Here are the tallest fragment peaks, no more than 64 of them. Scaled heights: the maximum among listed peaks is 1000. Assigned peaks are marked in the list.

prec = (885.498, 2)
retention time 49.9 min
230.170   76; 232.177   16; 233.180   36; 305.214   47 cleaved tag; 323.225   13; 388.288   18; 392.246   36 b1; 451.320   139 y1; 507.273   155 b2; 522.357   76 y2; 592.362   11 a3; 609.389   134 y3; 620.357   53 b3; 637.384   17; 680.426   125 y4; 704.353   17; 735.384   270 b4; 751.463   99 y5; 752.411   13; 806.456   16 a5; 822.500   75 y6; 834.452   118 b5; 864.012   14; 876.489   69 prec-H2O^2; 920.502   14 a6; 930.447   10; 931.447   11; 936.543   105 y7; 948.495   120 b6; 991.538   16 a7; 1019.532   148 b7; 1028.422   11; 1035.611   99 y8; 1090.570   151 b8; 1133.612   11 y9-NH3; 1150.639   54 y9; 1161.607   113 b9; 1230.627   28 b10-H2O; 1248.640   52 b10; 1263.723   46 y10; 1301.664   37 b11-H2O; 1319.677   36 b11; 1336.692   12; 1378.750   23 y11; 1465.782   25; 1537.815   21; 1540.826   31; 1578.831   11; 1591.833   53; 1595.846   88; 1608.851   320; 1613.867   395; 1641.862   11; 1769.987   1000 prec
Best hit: [TMTpro]-SDIDVNAAASAK[TMTpro]
P(correct): 99%
Not ruled out: n/a
Mods: a TMTpro tag on the N-terminus and a TMTpro tag on K12 | Molecular formula: C63[13C]14H130N16[15N]4O26 | Monoisotopic mass: 1768.9816 Da | Share of listed intensity explained: 74% | Cleavages seen: 11 of 11 | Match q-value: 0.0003 | Protein: Cytoplasmic linker associated protein 1 (Clasp1, F1LNQ9) | Species: Rattus norvegicus | Precursor neutral mass: 1768.981 Da | Residues whose order the peaks leave open: none

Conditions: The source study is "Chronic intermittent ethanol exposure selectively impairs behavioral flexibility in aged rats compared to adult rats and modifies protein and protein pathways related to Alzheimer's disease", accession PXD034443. Sample source (organism): Rattus norvegicus. The sample: material: hippocampus; time: young adult (8 weeks old at start); tmt mix: ethanol gavage and water gavage rats; fraction: 20. The proteins had been digested by trypsin. Data acquired on Q Exactive HF.